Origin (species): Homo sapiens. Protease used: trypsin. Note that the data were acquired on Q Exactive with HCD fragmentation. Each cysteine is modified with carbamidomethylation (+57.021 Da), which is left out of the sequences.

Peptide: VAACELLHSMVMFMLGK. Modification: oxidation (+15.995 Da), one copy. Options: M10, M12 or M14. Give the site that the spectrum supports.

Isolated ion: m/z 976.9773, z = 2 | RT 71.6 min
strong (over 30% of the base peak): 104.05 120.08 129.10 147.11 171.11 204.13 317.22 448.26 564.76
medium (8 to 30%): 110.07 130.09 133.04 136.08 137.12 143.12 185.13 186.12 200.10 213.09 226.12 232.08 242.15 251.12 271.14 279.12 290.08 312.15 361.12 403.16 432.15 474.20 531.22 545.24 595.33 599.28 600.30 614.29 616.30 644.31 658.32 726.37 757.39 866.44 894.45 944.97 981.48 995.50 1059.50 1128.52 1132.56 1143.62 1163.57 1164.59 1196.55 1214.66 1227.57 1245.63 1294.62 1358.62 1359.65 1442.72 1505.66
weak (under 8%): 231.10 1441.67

Putting the modification on M10 matches b10 2+ at 564.76, b11 2+ at 614.29 and y6 at 726.37; putting it on M12 does not. Localization to M10 is in line with y4 at 448.26, b10 2+ at 564.76 and y5 at 595.33; localization to M14 is not. The site is M10, that is, VAACELLHSM[Oxidation]VMFMLGK.

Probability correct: 99%
Peak labels: 204.13 y2, 317.22 y3, 129.10 y1-H2O, 120.08 F immonium, 448.26 y4, 171.11 b2, 564.76 b10 2+, 147.11 y1, 104.05 M immonium, 1132.56 y10-CH4SO, 944.97 parent-CH4SO 2+, 186.12 y2-H2O, 995.50 y9-CH4SO, 595.33 y5, 130.09 y1-NH3, 614.29 b11 2+, 894.45 b8, 242.15 b3, 143.12 a2, 1196.55 y10, 110.07 H immonium, 726.37 y6, 133.04 C(cam) immonium, 403.16 internal CEL, 981.48 b9, 290.08 internal CE, 1059.50 y9, 232.08 internal AC, 644.31 b6, 1358.62 b12, 531.22 b5, 1128.52 b10, 279.12 internal MF, 361.12 internal ACE, 474.20 internal ACEL, 1227.57 b11, 1294.62 b12-CH4SO, 757.39 b7, 432.15 internal AACE, 251.12 internal MF-CO